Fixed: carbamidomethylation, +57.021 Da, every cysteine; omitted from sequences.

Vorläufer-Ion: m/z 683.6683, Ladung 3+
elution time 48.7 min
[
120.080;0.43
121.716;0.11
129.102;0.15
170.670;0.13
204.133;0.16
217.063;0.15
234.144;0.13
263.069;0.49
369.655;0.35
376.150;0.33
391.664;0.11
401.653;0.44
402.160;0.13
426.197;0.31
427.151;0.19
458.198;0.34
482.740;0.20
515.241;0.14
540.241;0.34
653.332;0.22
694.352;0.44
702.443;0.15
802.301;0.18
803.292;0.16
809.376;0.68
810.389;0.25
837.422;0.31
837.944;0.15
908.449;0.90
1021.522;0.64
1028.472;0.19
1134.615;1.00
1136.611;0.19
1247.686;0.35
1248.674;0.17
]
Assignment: M(ox)DISDSHILIVDNYLER (prob. 0.99)
Modified residues: oxidation on M1
Precursor mass error: -2.6 ppm
Share of listed intensity explained: 59%
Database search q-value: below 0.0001
Protein match: Zygote defective protein 9 (zyg-9, G5EEM5)
Residues: 1187-1203
Observed mass: 2047.983 Da
Order taken from the database: M1-D2, S4-H7, N13-R17
Peaks accounted for:
b2	263.069
b3	376.150
b7++	401.653
b8++	458.198
y5	694.352
b7	802.301
y6	809.376
y14++	837.422
y7	908.449
y8	1021.522
b9	1028.472
y9	1134.615
y10	1247.686

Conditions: Organism(s): Caenorhabditis elegans. Conditions of this sample: material: embryos; treatment: heat stress (26 °C); extract: GFP-Trap immunoprecipitation. Digestion protease: trypsin. Instrument = Orbitrap Exploris 480; fragmentation = HCD.